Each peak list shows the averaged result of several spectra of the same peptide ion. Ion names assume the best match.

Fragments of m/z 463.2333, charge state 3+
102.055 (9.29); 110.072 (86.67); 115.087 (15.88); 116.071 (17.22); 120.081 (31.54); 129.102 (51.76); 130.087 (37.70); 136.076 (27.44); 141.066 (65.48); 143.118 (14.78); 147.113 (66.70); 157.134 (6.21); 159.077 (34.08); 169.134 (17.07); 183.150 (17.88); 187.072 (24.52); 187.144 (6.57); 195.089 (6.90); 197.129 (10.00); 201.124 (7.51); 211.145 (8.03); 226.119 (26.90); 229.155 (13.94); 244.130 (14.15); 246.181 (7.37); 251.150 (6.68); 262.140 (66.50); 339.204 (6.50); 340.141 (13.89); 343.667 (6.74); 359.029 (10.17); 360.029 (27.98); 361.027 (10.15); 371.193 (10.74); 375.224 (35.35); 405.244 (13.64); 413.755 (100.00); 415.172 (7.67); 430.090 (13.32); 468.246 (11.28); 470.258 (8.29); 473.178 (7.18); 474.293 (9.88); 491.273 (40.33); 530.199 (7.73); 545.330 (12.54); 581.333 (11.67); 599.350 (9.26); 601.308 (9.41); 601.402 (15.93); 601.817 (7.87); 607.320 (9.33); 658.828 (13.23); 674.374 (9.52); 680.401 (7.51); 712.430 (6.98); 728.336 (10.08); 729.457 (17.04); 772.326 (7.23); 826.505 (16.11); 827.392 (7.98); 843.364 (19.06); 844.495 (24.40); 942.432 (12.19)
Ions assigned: 102.055 [imm. E], 110.072 [imm. H], 129.102 [y1-H2O], 130.087 [y1-NH3], 136.076 [imm. Y], 147.113 [y1], 159.077 [a2], 187.072 [b2], 195.089 [HG internal], 244.130 [y2-H2O], 262.140 [y2], 371.193 [GIEA internal], 375.224 [y3], 415.172 [GYHG internal], 473.178 [DGYH internal], 474.293 [y4], 491.273 [y9++], 545.330 [y5], 658.828 [y12++], 674.374 [y6], 843.364 [b8]
Peptide call: ADGYHGIEAVIDK (0.99)
Modified residues: none | Share of listed intensity explained: 47% | Bond coverage: 9 of 12

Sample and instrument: The specimen is from Escherichia coli. Fragmentation = HCD.